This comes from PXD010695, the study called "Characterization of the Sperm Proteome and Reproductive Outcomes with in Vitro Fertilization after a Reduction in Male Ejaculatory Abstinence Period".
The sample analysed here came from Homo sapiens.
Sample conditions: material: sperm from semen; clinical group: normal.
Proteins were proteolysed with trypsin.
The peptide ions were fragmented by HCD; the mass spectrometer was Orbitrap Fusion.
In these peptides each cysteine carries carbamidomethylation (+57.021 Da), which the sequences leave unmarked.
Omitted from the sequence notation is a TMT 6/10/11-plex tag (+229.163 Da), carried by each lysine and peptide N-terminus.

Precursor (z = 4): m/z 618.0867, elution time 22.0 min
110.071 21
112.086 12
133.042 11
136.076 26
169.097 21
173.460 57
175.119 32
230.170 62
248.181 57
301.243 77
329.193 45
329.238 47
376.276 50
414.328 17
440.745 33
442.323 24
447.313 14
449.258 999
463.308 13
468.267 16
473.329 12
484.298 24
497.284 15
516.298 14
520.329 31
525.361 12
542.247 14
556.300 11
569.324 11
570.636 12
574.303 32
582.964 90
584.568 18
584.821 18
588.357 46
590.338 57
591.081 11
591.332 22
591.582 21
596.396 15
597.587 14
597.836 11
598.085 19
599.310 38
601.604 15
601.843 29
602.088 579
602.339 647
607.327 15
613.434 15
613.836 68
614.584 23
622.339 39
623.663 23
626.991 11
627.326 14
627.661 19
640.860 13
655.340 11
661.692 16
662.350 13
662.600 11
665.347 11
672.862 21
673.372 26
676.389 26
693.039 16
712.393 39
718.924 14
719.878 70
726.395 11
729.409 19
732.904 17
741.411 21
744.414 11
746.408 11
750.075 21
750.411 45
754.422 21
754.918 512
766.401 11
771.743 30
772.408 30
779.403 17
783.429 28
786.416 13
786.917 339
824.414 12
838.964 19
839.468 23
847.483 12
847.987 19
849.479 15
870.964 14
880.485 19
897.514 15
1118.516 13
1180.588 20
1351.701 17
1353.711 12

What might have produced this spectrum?
VLM[Oxidation]ATNRPDTLDPALMRPGR
Assignment confidence: 99%

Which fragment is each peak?
449.258 y8++ | 602.339 parent-CH4SO++++ iso1 | 602.088 parent-CH4SO++++ | 786.917 b12++ | 301.243 a1 | 719.878 y13++ | 613.836 y11++ | 230.170 intact tag | 329.238 b1 | 329.193 y3 | 712.393 y6-NH3 | 622.339 b9++ | 599.310 y5-NH3 | 440.745 y8-NH3++ | 175.119 y1 | 783.429 y7-NH3 | 442.323 b2 | 672.862 b10++ | 627.661 y17+++ | 880.485 y8-NH3 | 414.328 a2 | 468.267 y4-NH3 | 897.514 y8 | 596.396 b4-CH4SO | 542.247 int PDTLD | 516.298 b7++ | 870.964 b14++ | 662.350 y12-H2O++ | 525.361 b3-CH4SO | 112.086 immonium R-NH3 | 569.324 int PALMR

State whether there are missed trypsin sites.
No site was missed.

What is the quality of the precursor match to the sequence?
m/z calculated: 618.0871. Resulting error: -0.7 ppm.